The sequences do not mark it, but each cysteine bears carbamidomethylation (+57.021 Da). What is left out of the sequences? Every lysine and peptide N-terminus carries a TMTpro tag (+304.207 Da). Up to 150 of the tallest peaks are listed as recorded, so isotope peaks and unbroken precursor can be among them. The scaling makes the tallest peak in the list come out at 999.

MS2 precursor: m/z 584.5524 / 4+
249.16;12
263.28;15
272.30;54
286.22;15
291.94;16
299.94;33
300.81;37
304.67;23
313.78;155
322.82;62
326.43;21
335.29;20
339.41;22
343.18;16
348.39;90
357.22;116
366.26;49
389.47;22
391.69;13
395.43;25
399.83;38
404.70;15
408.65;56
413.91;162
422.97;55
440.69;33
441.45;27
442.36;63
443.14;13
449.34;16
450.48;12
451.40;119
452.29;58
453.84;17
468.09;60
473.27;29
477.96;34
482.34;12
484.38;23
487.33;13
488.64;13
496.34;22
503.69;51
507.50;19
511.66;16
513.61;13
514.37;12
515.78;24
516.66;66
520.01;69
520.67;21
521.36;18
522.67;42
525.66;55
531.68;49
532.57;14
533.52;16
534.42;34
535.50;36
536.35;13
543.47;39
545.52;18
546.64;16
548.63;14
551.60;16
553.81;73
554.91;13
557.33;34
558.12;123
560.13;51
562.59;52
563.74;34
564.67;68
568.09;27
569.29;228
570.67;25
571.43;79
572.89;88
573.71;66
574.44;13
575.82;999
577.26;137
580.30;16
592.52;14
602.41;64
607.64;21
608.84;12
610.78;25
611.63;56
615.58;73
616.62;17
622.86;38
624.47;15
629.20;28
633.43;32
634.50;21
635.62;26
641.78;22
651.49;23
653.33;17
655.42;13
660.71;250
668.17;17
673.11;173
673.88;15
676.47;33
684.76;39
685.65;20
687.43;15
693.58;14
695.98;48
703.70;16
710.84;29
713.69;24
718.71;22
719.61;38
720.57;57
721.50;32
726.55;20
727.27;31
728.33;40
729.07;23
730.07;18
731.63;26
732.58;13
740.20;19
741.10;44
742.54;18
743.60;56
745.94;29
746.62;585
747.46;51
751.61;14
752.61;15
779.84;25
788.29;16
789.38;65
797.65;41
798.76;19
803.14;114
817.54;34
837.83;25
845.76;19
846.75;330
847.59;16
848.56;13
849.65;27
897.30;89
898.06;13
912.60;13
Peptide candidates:
#1 HTTSIFDDFSHYEK: 99%
Modified residues: only the fixed ones
Formula: C94[13C]14H157N21[15N]4O32
Calculated monoisotopic mass: 2334.1778 Da
Precursor error: +1.2 ppm
Explained intensity: 21%
Bonds covered: 8 of 13
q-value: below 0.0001
Protein match: YTH domain-containing family protein 2 (YTHDF2, Q9Y5A9)
Position in protein: 549-562
Measured neutral mass: 2334.180 Da
Order not fixed by the main ion series: F9-E13
Annotated peaks:
ion	m/z
y1+	451.40
y6++	558.12
y8++	673.11
y9++	746.62
y10++	803.14
y11++	846.75
y12++	897.30
b1+	442.36

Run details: Biological source: Homo sapiens. Experimental condition: strain: Ramos; material: cells. The proteins had been digested by trypsin. Fragmentation technique: CID. Fragment tolerance: 0.5 m/z.